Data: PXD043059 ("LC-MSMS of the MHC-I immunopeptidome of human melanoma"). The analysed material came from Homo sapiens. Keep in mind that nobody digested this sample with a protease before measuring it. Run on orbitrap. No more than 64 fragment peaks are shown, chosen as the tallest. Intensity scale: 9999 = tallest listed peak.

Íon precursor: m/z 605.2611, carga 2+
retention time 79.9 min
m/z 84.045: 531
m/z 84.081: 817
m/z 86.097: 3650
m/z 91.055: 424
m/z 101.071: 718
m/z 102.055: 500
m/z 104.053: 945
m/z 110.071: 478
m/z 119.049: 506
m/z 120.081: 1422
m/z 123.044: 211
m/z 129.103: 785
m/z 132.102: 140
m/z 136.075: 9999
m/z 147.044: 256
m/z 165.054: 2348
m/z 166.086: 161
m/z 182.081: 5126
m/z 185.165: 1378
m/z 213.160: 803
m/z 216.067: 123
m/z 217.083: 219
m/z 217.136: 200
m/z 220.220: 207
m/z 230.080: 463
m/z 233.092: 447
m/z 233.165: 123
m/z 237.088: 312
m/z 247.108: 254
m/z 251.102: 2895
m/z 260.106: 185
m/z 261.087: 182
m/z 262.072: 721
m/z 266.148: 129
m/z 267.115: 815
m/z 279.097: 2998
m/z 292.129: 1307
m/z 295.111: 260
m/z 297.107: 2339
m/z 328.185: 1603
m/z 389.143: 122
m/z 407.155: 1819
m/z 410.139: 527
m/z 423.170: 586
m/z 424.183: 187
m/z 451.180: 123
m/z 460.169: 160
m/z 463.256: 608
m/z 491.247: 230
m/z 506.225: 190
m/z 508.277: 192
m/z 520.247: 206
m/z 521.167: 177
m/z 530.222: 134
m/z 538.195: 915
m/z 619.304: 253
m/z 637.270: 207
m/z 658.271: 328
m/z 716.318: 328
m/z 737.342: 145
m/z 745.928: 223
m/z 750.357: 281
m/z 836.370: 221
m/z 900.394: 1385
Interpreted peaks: 84.045 (immonium Q-NH3), 86.097 (immonium L/I), 101.071 (immonium Q), 104.053 (immonium M), 136.075 (immonium Y), 182.081 (y1), 185.165 (a2), 213.160 (b2), 260.106 (int(QM)), 267.115 (int(MY-CO)), 279.097 (y2-H2O), 292.129 (int(YQ)), 295.111 (int(MY)), 297.107 (y2), 328.185 (b3), 407.155 (int(DYQ)), 410.139 (int(MYD)), 423.170 (int(YQM)), 460.169 (y3), 463.256 (a4), 491.247 (b4), 506.225 (int(VDYQ)), 538.195 (int(DYQM)), 619.304 (b5), 750.357 (b6)
Peptide call: LVDYQMYDY
Probability: 0.99
Modified residues: none; Chemical formula: C56H76N10O18S; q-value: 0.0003; Neutral mass: 1208.508 Da; Stretches of unproven order: L1-V2